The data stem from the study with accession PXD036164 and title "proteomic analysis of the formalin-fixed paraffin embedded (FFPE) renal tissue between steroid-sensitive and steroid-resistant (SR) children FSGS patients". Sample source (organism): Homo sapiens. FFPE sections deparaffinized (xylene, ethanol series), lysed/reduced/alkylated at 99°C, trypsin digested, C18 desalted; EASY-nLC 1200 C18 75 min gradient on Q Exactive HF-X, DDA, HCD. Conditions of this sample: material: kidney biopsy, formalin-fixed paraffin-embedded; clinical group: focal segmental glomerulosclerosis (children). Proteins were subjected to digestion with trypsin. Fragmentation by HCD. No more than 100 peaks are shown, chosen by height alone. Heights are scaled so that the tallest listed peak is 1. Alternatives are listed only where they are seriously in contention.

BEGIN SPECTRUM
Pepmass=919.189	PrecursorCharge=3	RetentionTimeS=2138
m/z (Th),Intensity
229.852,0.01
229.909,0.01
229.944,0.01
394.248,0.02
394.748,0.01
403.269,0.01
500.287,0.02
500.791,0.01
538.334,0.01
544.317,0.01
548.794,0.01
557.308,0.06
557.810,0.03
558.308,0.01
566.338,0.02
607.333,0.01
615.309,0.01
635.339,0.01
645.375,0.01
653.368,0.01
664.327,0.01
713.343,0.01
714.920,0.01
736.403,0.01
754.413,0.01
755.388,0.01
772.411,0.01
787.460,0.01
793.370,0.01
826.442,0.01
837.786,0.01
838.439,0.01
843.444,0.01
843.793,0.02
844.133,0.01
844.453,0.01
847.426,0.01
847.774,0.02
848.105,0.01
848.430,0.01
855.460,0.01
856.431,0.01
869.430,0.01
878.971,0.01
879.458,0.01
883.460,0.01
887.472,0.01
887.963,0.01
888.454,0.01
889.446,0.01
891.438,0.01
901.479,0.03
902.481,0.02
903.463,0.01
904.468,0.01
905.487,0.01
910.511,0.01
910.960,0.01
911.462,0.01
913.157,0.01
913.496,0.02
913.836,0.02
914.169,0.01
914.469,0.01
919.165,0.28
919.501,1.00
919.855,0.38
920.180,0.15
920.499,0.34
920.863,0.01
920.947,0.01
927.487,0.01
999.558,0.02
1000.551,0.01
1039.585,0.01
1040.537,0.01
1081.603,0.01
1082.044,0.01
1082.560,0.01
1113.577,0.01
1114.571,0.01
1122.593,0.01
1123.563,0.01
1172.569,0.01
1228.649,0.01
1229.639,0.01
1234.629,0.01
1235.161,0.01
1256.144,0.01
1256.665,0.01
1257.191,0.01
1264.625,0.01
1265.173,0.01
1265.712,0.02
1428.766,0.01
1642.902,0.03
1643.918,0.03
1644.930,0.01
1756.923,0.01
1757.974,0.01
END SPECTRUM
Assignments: 544.317 (y5), 645.375 (y6 +T), 891.438 (y16++), 714.920 (b13++), 1082.560 (y10-NH3), 913.157 (p-H2O+++), 913.496 (p-NH3+++), 913.836 (p-NH3+++ 13C), 914.169 (p-NH3+++ 13C2)
Top candidate: VKPIRPIGIFSGYVENPDKTAANIR
Assignment confidence: 0.90
Modifications: none | Calculated mass: 2754.5181 Da | Matched intensity: 3% | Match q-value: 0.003 | From protein: Acyl-coenzyme A synthetase ACSM2B, mitochondrial (ACSM2B, Q68CK6) | Residues: 414-438 | Protein's organism: Homo sapiens | Order not shown by the fragments: V1-I9, F10-Y13, V14-K19, A21-R25